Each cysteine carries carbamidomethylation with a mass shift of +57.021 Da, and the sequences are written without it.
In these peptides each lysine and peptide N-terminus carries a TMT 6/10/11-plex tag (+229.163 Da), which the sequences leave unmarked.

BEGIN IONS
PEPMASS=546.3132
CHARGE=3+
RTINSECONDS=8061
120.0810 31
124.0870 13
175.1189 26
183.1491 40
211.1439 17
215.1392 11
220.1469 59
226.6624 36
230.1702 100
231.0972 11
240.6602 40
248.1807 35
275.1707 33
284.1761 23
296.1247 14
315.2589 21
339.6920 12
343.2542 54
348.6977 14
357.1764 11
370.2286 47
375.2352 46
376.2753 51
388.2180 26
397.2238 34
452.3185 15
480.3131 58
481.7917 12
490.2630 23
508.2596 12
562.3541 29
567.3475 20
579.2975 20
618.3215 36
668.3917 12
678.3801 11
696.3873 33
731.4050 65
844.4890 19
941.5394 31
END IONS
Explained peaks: y1+ (175.1189) | y3+ (375.2352) | y4+ (490.2630) | y5+ (618.3215) | y6+ (731.4050) | y7+ (844.4890) | y8+ (941.5394) | b1+ (343.2542) | b2+ (480.3131) | b2++ (240.6602) | b3+ (567.3475) | b3++ (284.1761) | b4+ (696.3873) | b4++ (348.6977) | b5++ (397.2238) | b3-H2O++ (275.1707) | b4-H2O+ (678.3801) | b4-H2O++ (339.6920) | b5-H2O++ (388.2180) | a1+ (315.2589) | a2+ (452.3185) | a4+ (668.3917) | internal-PI-CO (183.1491) | internal-PI (211.1439) | internal-LQD (357.1764) | whole tag (230.1702)
Suggested sequence: LHSEPILQDLSR
P(correct): 0.99
Monoisotopic mass: 1635.9147 Da | Species: Homo sapiens

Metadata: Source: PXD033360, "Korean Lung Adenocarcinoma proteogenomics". Species of origin: Homo sapiens. The sample: material: lung tissue; clinical group: never-smoker lung adenocarcinoma without EGFR or ALK alteration; extract: tryptic peptides, high-pH reversed-phase fraction, global proteome; fraction: 16. The digesting enzyme was trypsin. MS instrument: Q Exactive | fragmentation: HCD.